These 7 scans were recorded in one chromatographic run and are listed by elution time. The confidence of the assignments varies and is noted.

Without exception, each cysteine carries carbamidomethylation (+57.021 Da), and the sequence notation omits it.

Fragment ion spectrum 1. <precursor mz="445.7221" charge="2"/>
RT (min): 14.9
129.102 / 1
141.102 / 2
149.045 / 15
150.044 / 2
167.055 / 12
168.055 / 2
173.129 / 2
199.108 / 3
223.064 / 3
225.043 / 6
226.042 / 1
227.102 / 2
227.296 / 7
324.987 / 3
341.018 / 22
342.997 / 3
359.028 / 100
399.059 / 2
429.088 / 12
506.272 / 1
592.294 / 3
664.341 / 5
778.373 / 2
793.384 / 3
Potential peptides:
1. PEASFSPR (75%)
2. another sequence or form (25%)
Explained peaks:
129.102 / 1 [none]
141.102 / 2 [none]
149.045 / 15 [none]
150.044 / 2 [none]
167.055 / 12 [none]
168.055 / 2 [none]
173.129 / 2 [none]
199.108 / 3 [a2+]
223.064 / 3 [none]
225.043 / 6 [none]
226.042 / 1 [none]
227.102 / 2 [b2+]
227.296 / 7 [none]
324.987 / 3 [none]
341.018 / 22 [none]
342.997 / 3 [none]
359.028 / 100 [none]
399.059 / 2 [none]
429.088 / 12 [none]
506.272 / 1 [y4+]
592.294 / 3 [none]
664.341 / 5 [y6+]
778.373 / 2 [none]
793.384 / 3 [y7+]

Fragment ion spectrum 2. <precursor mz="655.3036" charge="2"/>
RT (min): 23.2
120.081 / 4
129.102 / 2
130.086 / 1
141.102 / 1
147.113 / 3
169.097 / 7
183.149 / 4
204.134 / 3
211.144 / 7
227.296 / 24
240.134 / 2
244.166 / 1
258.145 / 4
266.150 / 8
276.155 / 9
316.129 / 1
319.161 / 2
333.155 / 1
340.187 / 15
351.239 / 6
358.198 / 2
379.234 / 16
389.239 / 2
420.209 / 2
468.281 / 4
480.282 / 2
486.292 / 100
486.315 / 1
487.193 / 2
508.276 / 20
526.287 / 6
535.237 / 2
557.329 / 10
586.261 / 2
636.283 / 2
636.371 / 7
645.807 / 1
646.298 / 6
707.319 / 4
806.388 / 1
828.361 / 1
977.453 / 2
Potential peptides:
1. QGFGNVATN[Deamidated]TDGK (90%)
Modified residues: deamidation on N9
Chemical formula: C54H84N16O22
Monoisotopic mass: 1308.5946 Da
Residues whose order the peaks leave open: Q1-F3, G4-N5
Explained peaks:
120.081 / 4 [imm(F)]
129.102 / 2 [y1-H2O+]
130.086 / 1 [y1-NH3+]
141.102 / 1 [none]
147.113 / 3 [y1+]
169.097 / 7 [none]
183.149 / 4 [none]
204.134 / 3 [y2+]
211.144 / 7 [none]
227.296 / 24 [none]
240.134 / 2 [none]
244.166 / 1 [none]
258.145 / 4 [none]
266.150 / 8 [none]
276.155 / 9 [none]
316.129 / 1 [b3-NH3+]
319.161 / 2 [y3+]
333.155 / 1 [b3+]
340.187 / 15 [none]
351.239 / 6 [none]
358.198 / 2 [none]
379.234 / 16 [none]
389.239 / 2 [none]
420.209 / 2 [y4+]
468.281 / 4 [none]
480.282 / 2 [none]
486.292 / 100 [none]
486.315 / 1 [none]
487.193 / 2 [b5-NH3+]
508.276 / 20 [none]
526.287 / 6 [none]
535.237 / 2 [y5+]
557.329 / 10 [none]
586.261 / 2 [b6-NH3+]
636.283 / 2 [y6+]
636.371 / 7 [none]
645.807 / 1 [none]
646.298 / 6 [precursor-H2O++]
707.319 / 4 [y7+]
806.388 / 1 [y8+]
828.361 / 1 [none]
977.453 / 2 [y10+]

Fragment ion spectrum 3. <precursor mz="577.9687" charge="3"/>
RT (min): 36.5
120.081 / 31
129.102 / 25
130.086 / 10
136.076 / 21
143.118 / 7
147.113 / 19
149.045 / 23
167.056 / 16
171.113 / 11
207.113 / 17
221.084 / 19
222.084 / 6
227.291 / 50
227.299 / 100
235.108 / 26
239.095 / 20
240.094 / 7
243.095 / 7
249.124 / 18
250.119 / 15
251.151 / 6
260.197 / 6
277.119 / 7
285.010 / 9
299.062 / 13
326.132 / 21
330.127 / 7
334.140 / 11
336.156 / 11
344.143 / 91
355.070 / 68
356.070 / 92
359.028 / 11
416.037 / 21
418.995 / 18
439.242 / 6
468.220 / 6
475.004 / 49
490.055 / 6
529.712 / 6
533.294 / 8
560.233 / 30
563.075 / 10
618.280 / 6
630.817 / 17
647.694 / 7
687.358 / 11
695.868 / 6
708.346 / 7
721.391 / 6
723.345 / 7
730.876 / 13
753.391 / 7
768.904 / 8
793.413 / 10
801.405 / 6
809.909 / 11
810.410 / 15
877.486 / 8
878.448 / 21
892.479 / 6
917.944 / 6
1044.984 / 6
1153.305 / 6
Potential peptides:
1. LGTSLSSGHVLM[Oxidation]N[Deamidated]GTLK (85%)
2. another sequence or form (15%)
Modified residues: oxidation on M12 and deamidation on N13
Chemical formula: C73H126N20O26S
Monoisotopic mass: 1730.8873 Da
Residues whose order the peaks leave open: S6-H9, L11-M12, N13-T15
Explained peaks:
120.081 / 31 [none]
129.102 / 25 [y1-H2O+]
130.086 / 10 [y1-NH3+]
136.076 / 21 [none]
143.118 / 7 [a2+]
147.113 / 19 [y1+]
149.045 / 23 [none]
167.056 / 16 [none]
171.113 / 11 [b2+]
207.113 / 17 [none]
221.084 / 19 [none]
222.084 / 6 [none]
227.291 / 50 [none]
227.299 / 100 [none]
235.108 / 26 [none]
239.095 / 20 [none]
240.094 / 7 [none]
243.095 / 7 [none]
249.124 / 18 [none]
250.119 / 15 [none]
251.151 / 6 [none]
260.197 / 6 [y2+]
277.119 / 7 [none]
285.010 / 9 [none]
299.062 / 13 [none]
326.132 / 21 [none]
330.127 / 7 [none]
334.140 / 11 [none]
336.156 / 11 [none]
344.143 / 91 [none]
355.070 / 68 [none]
356.070 / 92 [none]
359.028 / 11 [none]
416.037 / 21 [none]
418.995 / 18 [none]
439.242 / 6 [none]
468.220 / 6 [none]
475.004 / 49 [none]
490.055 / 6 [none]
529.712 / 6 [none]
533.294 / 8 [y5+]
560.233 / 30 [none]
563.075 / 10 [none]
618.280 / 6 [none]
630.817 / 17 [y12++]
647.694 / 7 [none]
687.358 / 11 [y13++]
695.868 / 6 [none]
708.346 / 7 [none]
721.391 / 6 [none]
723.345 / 7 [none]
730.876 / 13 [y14++]
753.391 / 7 [none]
768.904 / 8 [none]
793.413 / 10 [y7+]
801.405 / 6 [none]
809.909 / 11 [y16++]
810.410 / 15 [y16++ isotope]
877.486 / 8 [none]
878.448 / 21 [none]
892.479 / 6 [y8+]
917.944 / 6 [none]
1044.984 / 6 [none]
1153.305 / 6 [none]

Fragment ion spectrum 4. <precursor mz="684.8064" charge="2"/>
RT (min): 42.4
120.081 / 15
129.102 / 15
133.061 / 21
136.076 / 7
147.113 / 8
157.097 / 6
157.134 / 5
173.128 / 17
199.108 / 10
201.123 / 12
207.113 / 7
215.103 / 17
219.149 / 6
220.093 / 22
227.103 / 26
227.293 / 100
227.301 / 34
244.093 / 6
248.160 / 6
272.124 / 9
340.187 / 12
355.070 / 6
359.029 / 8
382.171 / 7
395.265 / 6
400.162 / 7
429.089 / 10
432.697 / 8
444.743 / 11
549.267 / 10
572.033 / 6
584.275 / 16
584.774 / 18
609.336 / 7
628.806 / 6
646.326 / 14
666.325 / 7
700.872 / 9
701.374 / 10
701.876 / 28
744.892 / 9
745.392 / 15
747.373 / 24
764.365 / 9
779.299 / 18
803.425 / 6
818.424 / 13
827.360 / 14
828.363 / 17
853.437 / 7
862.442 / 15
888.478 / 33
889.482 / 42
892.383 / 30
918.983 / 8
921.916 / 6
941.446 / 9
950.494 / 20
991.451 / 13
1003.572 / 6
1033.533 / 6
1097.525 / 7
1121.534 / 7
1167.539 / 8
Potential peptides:
1. DFHSEYIVSASN (90%)
Modified residues: none
Chemical formula: C60H85N15O22
Monoisotopic mass: 1367.5994 Da
Residues whose order the peaks leave open: D1-H3, S4-Y6, S9-A10
Explained peaks:
120.081 / 15 [imm(F)]
129.102 / 15 [none]
133.061 / 21 [y1+]
136.076 / 7 [imm(Y)]
147.113 / 8 [none]
157.097 / 6 [none]
157.134 / 5 [none]
173.128 / 17 [none]
199.108 / 10 [none]
201.123 / 12 [none]
207.113 / 7 [none]
215.103 / 17 [none]
219.149 / 6 [none]
220.093 / 22 [y2+]
227.103 / 26 [none]
227.293 / 100 [none]
227.301 / 34 [none]
244.093 / 6 [none]
248.160 / 6 [none]
272.124 / 9 [none]
340.187 / 12 [none]
355.070 / 6 [none]
359.029 / 8 [none]
382.171 / 7 [none]
395.265 / 6 [none]
400.162 / 7 [b3+]
429.089 / 10 [none]
432.697 / 8 [none]
444.743 / 11 [none]
549.267 / 10 [none]
572.033 / 6 [none]
584.275 / 16 [none]
584.774 / 18 [none]
609.336 / 7 [none]
628.806 / 6 [none]
646.326 / 14 [none]
666.325 / 7 [none]
700.872 / 9 [none]
701.374 / 10 [none]
701.876 / 28 [none]
744.892 / 9 [none]
745.392 / 15 [none]
747.373 / 24 [none]
764.365 / 9 [none]
779.299 / 18 [b6+]
803.425 / 6 [none]
818.424 / 13 [none]
827.360 / 14 [none]
828.363 / 17 [none]
853.437 / 7 [none]
862.442 / 15 [none]
888.478 / 33 [none]
889.482 / 42 [none]
892.383 / 30 [b7+]
918.983 / 8 [none]
921.916 / 6 [none]
941.446 / 9 [none]
950.494 / 20 [none]
991.451 / 13 [b8+]
1003.572 / 6 [none]
1033.533 / 6 [none]
1097.525 / 7 [none]
1121.534 / 7 [none]
1167.539 / 8 [none]

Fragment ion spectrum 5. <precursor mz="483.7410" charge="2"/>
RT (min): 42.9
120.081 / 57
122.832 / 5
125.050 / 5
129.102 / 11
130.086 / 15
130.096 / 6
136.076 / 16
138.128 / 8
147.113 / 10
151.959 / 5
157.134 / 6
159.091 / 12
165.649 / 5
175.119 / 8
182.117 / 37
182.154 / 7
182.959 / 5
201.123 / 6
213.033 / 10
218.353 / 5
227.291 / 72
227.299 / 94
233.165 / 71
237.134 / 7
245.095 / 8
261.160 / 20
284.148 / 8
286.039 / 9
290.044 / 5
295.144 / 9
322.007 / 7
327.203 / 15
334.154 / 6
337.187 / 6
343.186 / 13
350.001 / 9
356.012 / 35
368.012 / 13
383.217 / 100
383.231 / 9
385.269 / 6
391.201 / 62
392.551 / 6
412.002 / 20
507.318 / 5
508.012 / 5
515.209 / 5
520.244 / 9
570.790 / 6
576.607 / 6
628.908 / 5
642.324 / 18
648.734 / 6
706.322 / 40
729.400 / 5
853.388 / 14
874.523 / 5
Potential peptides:
1. LFWEPM[Oxidation]K (65%)
2. LFWEP[Oxidation]MK (10%)
3. another sequence or form (25%)
Explained peaks, taking the likeliest candidate:
120.081 / 57 [imm(F)]
122.832 / 5 [none]
125.050 / 5 [none]
129.102 / 11 [y1-H2O+]
130.086 / 15 [y1-NH3+]
130.096 / 6 [none]
136.076 / 16 [none]
138.128 / 8 [none]
147.113 / 10 [y1+]
151.959 / 5 [none]
157.134 / 6 [none]
159.091 / 12 [imm(W)]
165.649 / 5 [none]
175.119 / 8 [none]
182.117 / 37 [none]
182.154 / 7 [none]
182.959 / 5 [none]
201.123 / 6 [none]
213.033 / 10 [none]
218.353 / 5 [none]
227.291 / 72 [none]
227.299 / 94 [none]
233.165 / 71 [a2+]
237.134 / 7 [none]
245.095 / 8 [none]
261.160 / 20 [b2+]
284.148 / 8 [none]
286.039 / 9 [none]
290.044 / 5 [none]
295.144 / 9 [none]
322.007 / 7 [none]
327.203 / 15 [y3-CH4SO+]
334.154 / 6 [none]
337.187 / 6 [none]
343.186 / 13 [none]
350.001 / 9 [none]
356.012 / 35 [none]
368.012 / 13 [none]
383.217 / 100 [none]
383.231 / 9 [none]
385.269 / 6 [none]
391.201 / 62 [y3+]
392.551 / 6 [none]
412.002 / 20 [none]
507.318 / 5 [none]
508.012 / 5 [none]
515.209 / 5 [none]
520.244 / 9 [y4+]
570.790 / 6 [none]
576.607 / 6 [none]
628.908 / 5 [none]
642.324 / 18 [y5-CH4SO+]
648.734 / 6 [none]
706.322 / 40 [y5+]
729.400 / 5 [none]
853.388 / 14 [y6+]
874.523 / 5 [none]

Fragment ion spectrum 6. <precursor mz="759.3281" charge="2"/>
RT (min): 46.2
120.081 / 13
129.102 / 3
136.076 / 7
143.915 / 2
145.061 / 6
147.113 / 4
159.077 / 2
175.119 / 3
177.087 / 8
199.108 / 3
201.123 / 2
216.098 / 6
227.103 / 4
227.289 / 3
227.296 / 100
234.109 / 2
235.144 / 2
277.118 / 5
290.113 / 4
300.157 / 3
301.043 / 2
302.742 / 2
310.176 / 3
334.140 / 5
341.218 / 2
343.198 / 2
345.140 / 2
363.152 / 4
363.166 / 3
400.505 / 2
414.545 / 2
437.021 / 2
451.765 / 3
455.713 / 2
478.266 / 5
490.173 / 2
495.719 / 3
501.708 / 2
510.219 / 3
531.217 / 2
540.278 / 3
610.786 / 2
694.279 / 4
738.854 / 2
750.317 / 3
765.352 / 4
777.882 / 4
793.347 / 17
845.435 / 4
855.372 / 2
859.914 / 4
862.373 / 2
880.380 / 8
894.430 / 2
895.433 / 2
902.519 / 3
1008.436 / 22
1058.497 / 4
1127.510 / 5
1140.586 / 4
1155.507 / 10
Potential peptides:
1. DSGRDYVSQFEGSA (99%)
Modified residues: none
Chemical formula: C63H92N18O26
Monoisotopic mass: 1516.6430 Da
Residues whose order the peaks leave open: D1-D5, S13-A14
Explained peaks:
120.081 / 13 [imm(F)]
129.102 / 3 [none]
136.076 / 7 [imm(Y)]
143.915 / 2 [none]
145.061 / 6 [none]
147.113 / 4 [none]
159.077 / 2 [y2-H2O+]
175.119 / 3 [none]
177.087 / 8 [y2+]
199.108 / 3 [none]
201.123 / 2 [none]
216.098 / 6 [y3-H2O+]
227.103 / 4 [none]
227.289 / 3 [none]
227.296 / 100 [none]
234.109 / 2 [y3+]
235.144 / 2 [none]
277.118 / 5 [none]
290.113 / 4 [none]
300.157 / 3 [none]
301.043 / 2 [none]
302.742 / 2 [none]
310.176 / 3 [none]
334.140 / 5 [internal FEG]
341.218 / 2 [none]
343.198 / 2 [none]
345.140 / 2 [y4-H2O+]
363.152 / 4 [y4+]
363.166 / 3 [internal SQF]
400.505 / 2 [none]
414.545 / 2 [none]
437.021 / 2 [none]
451.765 / 3 [none]
455.713 / 2 [none]
478.266 / 5 [none]
490.173 / 2 [none]
495.719 / 3 [b9-H2O++]
501.708 / 2 [none]
510.219 / 3 [y5+]
531.217 / 2 [b5+]
540.278 / 3 [none]
610.786 / 2 [none]
694.279 / 4 [b6+]
738.854 / 2 [none]
750.317 / 3 [precursor-H2O++]
765.352 / 4 [a7+]
777.882 / 4 [none]
793.347 / 17 [b7+]
845.435 / 4 [none]
855.372 / 2 [none]
859.914 / 4 [none]
862.373 / 2 [b8-H2O+]
880.380 / 8 [b8+]
894.430 / 2 [none]
895.433 / 2 [none]
902.519 / 3 [none]
1008.436 / 22 [b9+]
1058.497 / 4 [none]
1127.510 / 5 [a10+]
1140.586 / 4 [none]
1155.507 / 10 [b10+]

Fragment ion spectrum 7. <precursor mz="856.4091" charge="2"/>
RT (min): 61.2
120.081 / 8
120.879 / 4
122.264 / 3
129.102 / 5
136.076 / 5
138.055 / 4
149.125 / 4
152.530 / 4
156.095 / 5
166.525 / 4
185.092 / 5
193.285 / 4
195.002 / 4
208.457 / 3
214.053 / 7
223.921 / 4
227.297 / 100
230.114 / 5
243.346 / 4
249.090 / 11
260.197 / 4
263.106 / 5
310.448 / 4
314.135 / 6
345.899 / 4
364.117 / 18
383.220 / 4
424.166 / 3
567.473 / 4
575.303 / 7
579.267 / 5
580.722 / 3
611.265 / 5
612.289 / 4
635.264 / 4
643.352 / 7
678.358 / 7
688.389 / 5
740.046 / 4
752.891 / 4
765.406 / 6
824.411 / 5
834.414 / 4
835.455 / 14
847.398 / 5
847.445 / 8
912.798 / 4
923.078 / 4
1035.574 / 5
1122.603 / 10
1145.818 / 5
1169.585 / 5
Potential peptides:
1. TM[Oxidation]DPESSIFIEDAIK (99%)
Modified residues: oxidation on M2
Chemical formula: C74H118N16O28S
Monoisotopic mass: 1710.8022 Da
Residues whose order the peaks leave open: T1-M2, P4-E5, S7-I8, E11-A13, I14-K15
Explained peaks:
120.081 / 8 [imm(F)]
120.879 / 4 [none]
122.264 / 3 [none]
129.102 / 5 [y1-H2O+]
136.076 / 5 [none]
138.055 / 4 [none]
149.125 / 4 [none]
152.530 / 4 [none]
156.095 / 5 [none]
166.525 / 4 [none]
185.092 / 5 [b2-CH4SO+]
193.285 / 4 [none]
195.002 / 4 [none]
208.457 / 3 [none]
214.053 / 7 [none]
223.921 / 4 [none]
227.297 / 100 [none]
230.114 / 5 [none]
243.346 / 4 [none]
249.090 / 11 [b2+]
260.197 / 4 [y2+]
263.106 / 5 [none]
310.448 / 4 [none]
314.135 / 6 [internal PES]
345.899 / 4 [none]
364.117 / 18 [b3+]
383.220 / 4 [none]
424.166 / 3 [none]
567.473 / 4 [none]
575.303 / 7 [y5+]
579.267 / 5 [none]
580.722 / 3 [none]
611.265 / 5 [none]
612.289 / 4 [none]
635.264 / 4 [none]
643.352 / 7 [none]
678.358 / 7 [none]
688.389 / 5 [y6+]
740.046 / 4 [none]
752.891 / 4 [none]
765.406 / 6 [none]
824.411 / 5 [precursor-CH4SO++]
834.414 / 4 [none]
835.455 / 14 [y7+]
847.398 / 5 [precursor-H2O++]
847.445 / 8 [none]
912.798 / 4 [none]
923.078 / 4 [none]
1035.574 / 5 [y9+]
1122.603 / 10 [y10+]
1145.818 / 5 [none]
1169.585 / 5 [none]

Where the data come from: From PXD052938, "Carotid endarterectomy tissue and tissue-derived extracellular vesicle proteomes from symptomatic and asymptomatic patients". Sample organism: Homo sapiens. Proteins were proteolysed with trypsin. How were the spectra acquired? On Orbitrap Exploris 480, using HCD.